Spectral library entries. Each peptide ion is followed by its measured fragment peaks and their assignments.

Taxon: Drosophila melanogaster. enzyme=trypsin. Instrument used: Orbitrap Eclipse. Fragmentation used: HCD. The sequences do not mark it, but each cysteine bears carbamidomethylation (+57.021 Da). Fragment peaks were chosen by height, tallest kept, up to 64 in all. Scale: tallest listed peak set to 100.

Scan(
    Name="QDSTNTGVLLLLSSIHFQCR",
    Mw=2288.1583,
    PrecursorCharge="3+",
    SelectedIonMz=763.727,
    mass=[1034.4821,1147.5673,747.3349,1260.6510,947.4509,610.2770,1373.7339,821.9573,630.8287,860.4198,743.9117,1011.5107,244.1653,216.0976,244.0923,574.2889,898.4299,463.2074,757.7217,687.3705,785.3429,517.7458,270.1816,1486.8223,228.1342,227.1752,1124.5916,215.1390,200.1390,853.4619,796.9199,159.0915,872.9797,1023.5435,175.1189,397.1360,199.1804,374.1717,899.4172,630.2374,872.4803,181.0604,379.1255,227.0659,198.0873,1012.5008,752.3813,173.1284,930.0036,171.0760,197.1284,226.1185,786.3326,211.1442,921.4788,258.1450,865.5234,340.2600,299.1722,949.5488,314.0980,335.1504,978.6075,201.1232],
    intensity=[100,80,58,46,43,39,30,26,23,20,20,20,19,19,19,19,17,17,16,16,16,16,15,14,14,14,14,14,14,14,14,13,13,13,12,12,12,11,11,11,10,10,10,10,10,10,9,9,9,9,9,9,9,9,9,8,8,8,8,8,8,7,7,7],
    assignment=["y8","y9","y5","y10","y7","y4","y11","y14 2+","y10 2+","y6","y12 2+","b10-H2O","","a2","b2","y9 2+","b9-H2O","y3","precursor-H2O 3+","y11 2+","b8-H2O","y8 2+","int GVL","y12","","int LL","b11-H2O","","","","","","y15 2+ 13C","y18 2+","y1","","int LL-CO","y5 2+","b9-NH3","b6-NH3","y15 2+","","","b2-NH3","","b10-NH3","","int LS-CO","","","","","b8-NH3","","","int TGV","","int LLL","","","b3-NH3","y2","","int LS"]
)
Confidence: 99%

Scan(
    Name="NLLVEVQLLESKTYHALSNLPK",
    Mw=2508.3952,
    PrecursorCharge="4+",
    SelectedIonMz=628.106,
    mass=[200.1391,227.2002,800.9382,857.9810,228.1340,244.1653,857.4786,341.2179,185.1645,744.3953,921.5082,183.1125,742.4449,1035.5641,229.1181,912.9997,267.1957,201.1233,213.1593,971.0416,355.0702,342.2012,679.8750,339.1660,735.8889,879.5068,761.7664,723.7345,226.1546,1143.6149,671.4080,1359.7357,636.3536,558.3250,357.1767,609.0049,569.3300,440.2557,1090.5859,227.1752,1085.5966,647.6965,962.5328,791.9266,1027.0601,177.1118,685.0436,199.1803,1358.7090,1487.7865,171.1377,1244.6307,672.4011,211.1075,1357.7122,470.2610,1042.5583,371.1010,441.2697,735.3875,691.0459,615.0096,689.3454,511.2843],
    intensity=[100,53,49,44,33,33,30,29,26,25,25,24,21,21,19,19,18,18,17,15,15,14,12,12,11,10,10,10,10,9,9,9,9,9,8,8,8,8,7,7,7,7,7,7,6,6,6,6,6,6,6,6,6,6,6,5,5,5,5,5,5,5,5,5],
    assignment=["a2","","y14 2+","y15 2+ 13C","b2","y2","y15 2+","b3","int LV-CO","y13 2+","y16 2+","int LS-H2O","y7","y18 2+","int VE","y16-NH3 2+","","int LS","int LV","y17 2+","","int LVE","y12 2+","int EVQ-H2O","y13-NH3 2+","y8","","y19 3+","y2-H2O","y10","y6","","y11 2+","y5","int EVQ","","b5","y8 2+","","int LL","","y17 3+","y17-NH3 2+","y14-H2O 2+","y18-NH3 2+","","","int LL-CO","","y13","","","","b2-NH3","","int EVQL","y9","","int LVEV","y13-H2O 2+","","","",""]
)
Confidence: 99%

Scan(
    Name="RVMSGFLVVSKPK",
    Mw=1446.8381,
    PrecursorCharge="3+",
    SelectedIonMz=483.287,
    mass=[678.3389,558.3612,244.1655,791.4229,531.2712,650.3442,129.1022,763.4277,657.4291,216.1343,459.2925,226.1550,890.4907,171.1492,862.4959,372.2610,185.1648,147.1128,503.2758,315.2032,272.1722,770.5132,213.1599,199.1441,175.1189,141.1022,198.1238,633.3184,136.0756,690.3932,343.1751,518.3088,286.1766,474.2495,540.3508,279.6847,133.0859,130.0862,661.3149,171.0764,414.2712,441.2823,746.4013,255.1454,456.2384,387.2172,226.1186,297.1925,329.2183,186.1236,589.3463,239.1503,157.1083,354.2500,371.2404,177.1022,256.1772,187.1076,501.2592,233.1648,803.4766,155.0703,325.6759,677.3558],
    intensity=[100,56,55,54,49,45,45,40,36,36,33,12,11,9,8,8,8,6,5,5,5,5,5,4,4,4,4,3,3,3,3,3,3,3,3,3,3,2,2,2,2,2,2,2,2,2,2,2,2,2,2,2,1,1,1,1,1,1,1,1,1,1,1,1],
    assignment=["b6","y5","y2","b7","b5","a6","y1-H2O","a7","y6","int SK","y4","y2-H2O","b8","int VV-CO","a8","y3","int LV-CO","y1","a5","int VSK","","y7","int LV","int VV","","","int SK-H2O","","","","","","int VVS","b4","y5-H2O","y5 2+","","y1-NH3","b6-NH3","","int VVSK","y4-H2O","","","b4-H2O","b3","","int VSK-H2O","y6 2+","","","b2-NH3","","y3-H2O","","","b2","int VS","","","","","",""]
)
Confidence: 99%

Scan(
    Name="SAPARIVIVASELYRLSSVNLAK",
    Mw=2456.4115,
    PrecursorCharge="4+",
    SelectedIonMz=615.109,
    mass=[767.1205,775.9297,740.4109,650.4342,825.4634,808.5027,537.3508,632.3743,985.0637,695.4191,159.0761,696.8954,576.5613,269.1793,882.0058,218.1497,576.8115,325.7202,185.1645,749.5017,255.1814,575.8359,970.6013,730.8652,1077.1230,233.1646,185.1169,1042.1051,1249.5881,857.5200,803.9822,596.3511,200.1391,244.1653,1136.5032,907.5716,588.3107,568.7560,226.1183,926.0434,1028.1089,185.1280,175.1187,1220.6204,187.1438,761.1183,199.1802,735.1031,334.2159,201.1230,928.5424,157.1332,445.2784,689.3447,643.3898,768.7448,675.3480,1041.6016,717.3546,261.1592,375.2556,228.1338,787.4091,183.1126],
    intensity=[100,76,56,42,40,27,26,22,22,21,20,16,16,15,14,14,13,13,12,12,11,11,11,10,9,9,9,8,8,8,8,8,8,8,8,8,7,7,7,7,7,7,7,7,6,6,6,6,6,6,6,6,5,5,5,5,5,5,5,5,5,5,5,5],
    assignment=["y21 3+","y14 2+","y13 2+","int PARIVI","y15 2+","b8","int PARIV","y11 2+","","b7","b2","y12 2+","","","y16 2+","y2","","","","","","y10 2+","","","","","","","","","","b6","y2-H2O","","","b9","","","","","","int LA","","","","","","","","y2-NH3","","int LA-CO","y4","","","","","","","","","a3","",""]
)
Confidence: 99%

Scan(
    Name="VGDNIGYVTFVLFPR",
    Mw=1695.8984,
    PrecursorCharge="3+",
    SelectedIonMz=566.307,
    mass=[532.3233,631.3909,419.2394,246.1264,859.4678,778.4594,879.5056,251.1021,503.1952,962.0252,255.1452,175.1188,719.3353,272.1719,279.0972,235.1438,901.4388,221.1281,741.7537,229.1543,249.1225,177.1119,181.6174,556.2712,779.1160,903.4741,539.2440,240.1673,185.1644,219.1492,183.1126,147.1125,229.1178,961.5261,655.8939,702.3057,741.0858,294.1807,239.1643,333.9757,498.2718,310.1598,454.2281,201.1230,460.2292,622.8653,403.6848,1645.7079,249.8292,318.6561,1353.0725,339.1664,496.9961,159.0913,192.2847,228.1337,304.0616,548.2785,144.2900,263.1383,259.8073,201.7999,157.3304,155.7995],
    intensity=[100,72,58,51,48,46,34,33,25,21,20,20,18,18,18,18,18,16,15,15,13,13,13,11,11,10,10,10,9,9,9,9,9,8,8,8,8,7,7,7,7,7,7,7,7,7,7,7,7,6,6,6,6,6,6,6,6,6,6,6,6,5,5,5],
    assignment=["y4","y5","y3","","","y6","y7","","","","y2-NH3","y1","b7","y2","","int YV-CO","b9-H2O","int TF-CO","","","int TF","","","b6","","","b6-NH3","","","","int VT-H2O","","","","","b7-NH3","","","","","","","","int VT","","","","","","","","","","","","int NI","","","","int YV","","","",""]
)
Confidence: 99%